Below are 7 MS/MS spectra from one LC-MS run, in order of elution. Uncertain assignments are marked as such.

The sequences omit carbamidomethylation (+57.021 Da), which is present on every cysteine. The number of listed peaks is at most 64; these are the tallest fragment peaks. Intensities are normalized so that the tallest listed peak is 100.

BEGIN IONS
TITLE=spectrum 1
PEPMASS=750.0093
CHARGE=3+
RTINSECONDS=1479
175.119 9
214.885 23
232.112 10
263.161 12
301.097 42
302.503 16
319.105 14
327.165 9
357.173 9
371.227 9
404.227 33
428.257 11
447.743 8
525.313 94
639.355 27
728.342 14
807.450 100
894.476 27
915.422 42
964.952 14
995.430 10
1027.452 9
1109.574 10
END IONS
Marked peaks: 175.119 y1, 428.257 y4, 525.313 y5, 263.161 y5^2+, 639.355 y6, 807.450 y8, 404.227 y8^2+, 894.476 y9, 447.743 y9^2+, 1109.574 y11, 915.422 y17^2+, 964.952 y18^2+, 319.105 b3, 301.097 b3-H2O
Peptide matches: {"ASCVSDCTEKNTSPANPPVGR isolated at M+1": "probable, 90%"}
PTMs: only the fixed ones
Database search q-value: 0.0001
Stretches of unproven order: A1-C3, S5-K10, N11-T12, P14-A15, P18-G20

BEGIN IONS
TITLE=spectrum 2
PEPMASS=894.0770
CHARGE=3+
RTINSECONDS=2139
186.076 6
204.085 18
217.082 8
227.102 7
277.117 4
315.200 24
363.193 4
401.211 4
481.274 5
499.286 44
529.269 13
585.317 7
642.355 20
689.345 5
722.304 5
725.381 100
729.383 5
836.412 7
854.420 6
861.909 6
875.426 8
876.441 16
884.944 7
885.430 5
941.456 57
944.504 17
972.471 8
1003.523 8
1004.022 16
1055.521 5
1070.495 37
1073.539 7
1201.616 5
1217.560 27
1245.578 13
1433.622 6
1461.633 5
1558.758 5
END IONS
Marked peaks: 315.200 y3, 499.286 y5, 725.381 y7, 363.193 y7^2+, 854.420 y8, 941.456 y9, 1070.495 y10, 1217.560 y11, 1433.622 y13, 401.211 b4, 529.269 b5, 642.355 b6, 729.383 b7, 972.471 b10, 1245.578 b13, 1461.633 b15, 481.274 y5-H2O, 836.412 y8-H2O, 1055.521 b11-H2O, 217.082 int(SE), 227.102 int(EP), 277.117 int(EF)
Peptide matches: {"SNKAQLSGGETGDSEFESEPEPSPAK isolated at M+2": "confident, 99%"}
PTMs: none
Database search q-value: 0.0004
Stretches of unproven order: S1-A4, G8-E10, T11-D13, S14-E15, P20-E21, P22-S23, P24-K26

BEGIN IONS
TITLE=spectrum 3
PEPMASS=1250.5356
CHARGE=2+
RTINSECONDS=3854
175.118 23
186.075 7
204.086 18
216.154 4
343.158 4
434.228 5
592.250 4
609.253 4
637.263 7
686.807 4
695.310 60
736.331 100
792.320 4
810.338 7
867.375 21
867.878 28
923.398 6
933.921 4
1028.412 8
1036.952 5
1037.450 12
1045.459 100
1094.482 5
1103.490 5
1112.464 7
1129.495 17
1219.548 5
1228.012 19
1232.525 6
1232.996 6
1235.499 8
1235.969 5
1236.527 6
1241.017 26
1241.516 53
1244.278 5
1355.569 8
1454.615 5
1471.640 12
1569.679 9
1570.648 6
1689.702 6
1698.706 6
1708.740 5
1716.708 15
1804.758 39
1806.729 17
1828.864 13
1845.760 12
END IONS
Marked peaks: 175.118 y1, 434.228 y4, 695.310 y6, 810.338 y7, 1129.495 y9, 686.807 y11^2+, 1471.640 y12, 736.331 y12^2+, 867.375 y14^2+, 1045.459 y17^2+, 637.263 b5, 1028.412 b8, 1241.516 b10, 1689.702 b13, 1804.758 b14, 1112.464 b18^2+, 792.320 y7-H2O, 1355.569 y11-NH3, 1454.615 y12-NH3, 1569.679 y13-NH3, 1716.708 y14-NH3, 1845.760 y15-NH3, 923.398 y15-NH3^2+, 1036.952 y17-NH3^2+, 1094.482 y18-NH3^2+, 1241.017 p-H2O^2+, 343.158 int(DNI), 867.878 y14^2+ 13C, 1037.450 y17-NH3^2+ 13C
Peptide matches: {"MYDNIEFDVNEYRDTCGTTR isolated at M+1": "confident, 99%"}
PTMs: only the fixed ones
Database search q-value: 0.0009
Protein's organism: Nasonia vitripennis
Stretches of unproven order: M1-D3, N4-I5, F7-D8, Y12-R13, T15-C16, G17-T18

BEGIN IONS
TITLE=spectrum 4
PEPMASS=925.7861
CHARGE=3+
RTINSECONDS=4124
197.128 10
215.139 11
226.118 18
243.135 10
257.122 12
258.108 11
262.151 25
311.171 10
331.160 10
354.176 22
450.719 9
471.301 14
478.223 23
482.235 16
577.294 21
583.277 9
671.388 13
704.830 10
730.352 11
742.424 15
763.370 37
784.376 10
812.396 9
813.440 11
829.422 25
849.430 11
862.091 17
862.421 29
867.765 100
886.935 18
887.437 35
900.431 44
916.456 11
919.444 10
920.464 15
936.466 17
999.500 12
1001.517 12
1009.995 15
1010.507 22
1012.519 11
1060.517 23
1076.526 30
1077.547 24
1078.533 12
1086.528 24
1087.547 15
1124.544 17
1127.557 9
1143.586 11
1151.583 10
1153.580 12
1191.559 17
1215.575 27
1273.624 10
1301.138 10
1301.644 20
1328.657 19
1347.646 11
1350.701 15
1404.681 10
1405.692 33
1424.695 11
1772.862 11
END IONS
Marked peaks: 262.151 y2, 478.223 y4, 577.294 y5, 763.370 y6, 900.431 y7, 450.719 y7^2+, 999.500 y8, 1086.528 y9, 1215.575 y10, 1328.657 y11, 1772.862 y15, 886.935 y15^2+, 936.466 y16^2+, 1009.995 y17^2+, 1060.517 y18^2+, 1124.544 y19^2+, 1301.138 y23^2+, 867.765 y23^3+, 1001.517 b10, 784.376 y13-NH3^2+, 919.444 p-NH3^3+, 226.118 int(PGA), 257.122 int(GAQ), 354.176 int(PGAQ), 482.235 int(PGAQQ), 887.437 y15^2+ 13C, 1301.644 y23^2+ 13C
Peptide matches: {"ATPGAQQTFVSTQQLESVHWVSESR isolated at M+2": "likely, 70%", "ATPGAQ(deam)QTFVSTQQLESVHWVSESR isolated at M+1": "unlikely, 20%"}

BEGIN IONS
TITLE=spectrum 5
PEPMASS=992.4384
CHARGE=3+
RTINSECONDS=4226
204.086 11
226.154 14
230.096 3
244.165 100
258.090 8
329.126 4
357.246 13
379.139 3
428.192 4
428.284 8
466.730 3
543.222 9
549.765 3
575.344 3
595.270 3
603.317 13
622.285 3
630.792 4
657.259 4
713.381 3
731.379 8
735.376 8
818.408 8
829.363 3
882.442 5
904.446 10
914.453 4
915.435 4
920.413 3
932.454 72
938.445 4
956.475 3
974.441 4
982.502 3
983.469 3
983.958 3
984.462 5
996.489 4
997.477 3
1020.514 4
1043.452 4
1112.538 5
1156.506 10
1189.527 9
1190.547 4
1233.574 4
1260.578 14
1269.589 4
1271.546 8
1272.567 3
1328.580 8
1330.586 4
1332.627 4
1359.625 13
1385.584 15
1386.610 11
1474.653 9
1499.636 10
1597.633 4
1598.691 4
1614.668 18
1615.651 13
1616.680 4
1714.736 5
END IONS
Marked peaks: 244.165 y2, 357.246 y3, 428.284 y4, 575.344 y5, 735.376 y6, 882.442 y7, 996.489 y8, 1271.546 y10, 1328.580 y11, 1385.584 y12, 1615.651 y14, 1714.736 y15, 603.317 b5, 731.379 b7, 818.408 b8, 932.454 b9, 466.730 b9^2+, 1189.527 b11, 595.270 b11^2+, 1260.578 b12, 630.792 b12^2+, 1359.625 b13, 1474.653 b14, 226.154 y2-H2O, 1597.633 y14-H2O, 713.381 b7-H2O, 914.453 b9-H2O, 915.435 b9-NH3, 622.285 b12-NH3^2+, 230.096 int(PC-CO), 258.090 int(PC), 329.126 int(PCA), 379.139 int(CFA), 428.192 int(PCAV), 543.222 int(PCAVD)
Peptide matches: {"IFRADGASNPCAVDN(deam)GGCDNFCFAIPK isolated at M+1": "possible, 50%", "IFRADGASNPCAVDNGGCDNFCFAIPK isolated at M+2": "possible, 40%"}
Protein's organism: Nasonia vitripennis

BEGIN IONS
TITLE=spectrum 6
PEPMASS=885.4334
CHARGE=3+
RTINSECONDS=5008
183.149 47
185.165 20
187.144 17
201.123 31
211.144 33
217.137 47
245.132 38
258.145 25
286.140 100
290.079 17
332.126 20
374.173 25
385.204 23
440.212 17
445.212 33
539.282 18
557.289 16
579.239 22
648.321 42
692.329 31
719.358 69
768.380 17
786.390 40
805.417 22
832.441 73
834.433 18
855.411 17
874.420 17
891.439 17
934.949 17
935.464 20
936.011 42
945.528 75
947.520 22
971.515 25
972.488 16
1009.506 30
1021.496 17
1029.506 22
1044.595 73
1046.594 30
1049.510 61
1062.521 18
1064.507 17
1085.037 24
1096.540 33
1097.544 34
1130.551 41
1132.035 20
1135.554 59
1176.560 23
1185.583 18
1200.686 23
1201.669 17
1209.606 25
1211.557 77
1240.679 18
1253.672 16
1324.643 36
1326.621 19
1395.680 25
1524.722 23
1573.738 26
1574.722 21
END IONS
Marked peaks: 648.321 y6, 719.358 y7, 832.441 y8, 945.528 y9, 1044.595 y10, 1200.686 y12, 891.439 y18^2+, 934.949 y19^2+, 1049.510 y22^2+, 1085.037 y23^2+, 1135.554 y24^2+, 286.140 b3, 385.204 b4, 557.289 b6, 786.390 b9, 1176.560 y25-NH3^2+, 539.282 b6-H2O, 768.380 b9-H2O, 855.411 b10-H2O, 258.145 a3, 201.123 int(VT)
Peptide matches: {"DGLVTAGTASGVCDGAGVVILASEDAVK and a sodium ion in place of a proton (+21.982 Da), position not fixed by the fragments": "possible, 40%", "other": "possible, 60%"}

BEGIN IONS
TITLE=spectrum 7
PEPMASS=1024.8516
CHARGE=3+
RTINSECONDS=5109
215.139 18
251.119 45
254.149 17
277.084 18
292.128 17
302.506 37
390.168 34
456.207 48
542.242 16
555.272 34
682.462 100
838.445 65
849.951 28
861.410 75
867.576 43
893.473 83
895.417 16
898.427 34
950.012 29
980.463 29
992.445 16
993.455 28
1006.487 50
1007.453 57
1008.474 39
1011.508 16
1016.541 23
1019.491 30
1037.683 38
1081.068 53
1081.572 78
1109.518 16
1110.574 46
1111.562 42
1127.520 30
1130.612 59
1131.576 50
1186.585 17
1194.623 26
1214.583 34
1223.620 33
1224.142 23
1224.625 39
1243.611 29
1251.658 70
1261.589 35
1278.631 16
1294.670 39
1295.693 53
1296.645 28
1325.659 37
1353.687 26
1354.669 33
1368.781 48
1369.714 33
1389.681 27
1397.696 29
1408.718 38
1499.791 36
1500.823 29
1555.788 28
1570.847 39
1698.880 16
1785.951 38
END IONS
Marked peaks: 682.462 y6, 867.576 y8, 1037.683 y10, 1368.781 y13, 1570.847 y15, 849.951 y17^2+, 1785.951 y18, 893.473 y18^2+, 950.012 y19^2+, 1081.068 y21^2+, 1130.612 y22^2+, 1194.623 y23^2+, 1251.658 y25^2+, 1353.687 y27^2+, 251.119 a2, 292.128 int(FSG), 1081.572 y21^2+ 13C
Peptide matches: {"MFSGFGGQVDFISGAAMSEDGLGKPIIALR isolated at M+1": "probable, 90%"}
PTMs: none
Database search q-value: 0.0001
Protein's organism: Nasonia vitripennis
Stretches of unproven order: M1-S3, G4-F5, D10-F11, G14-A15, A16-M17, S18-D20, G21-L22, G23-K24, P25-R30

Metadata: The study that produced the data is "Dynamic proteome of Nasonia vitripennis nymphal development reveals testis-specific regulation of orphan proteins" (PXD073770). organism=Nasonia vitripennis. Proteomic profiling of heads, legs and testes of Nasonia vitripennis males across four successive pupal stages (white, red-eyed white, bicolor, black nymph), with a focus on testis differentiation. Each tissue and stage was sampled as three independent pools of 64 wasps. Protease for the digest: trypsin. These spectra were measured on Q Exactive HF.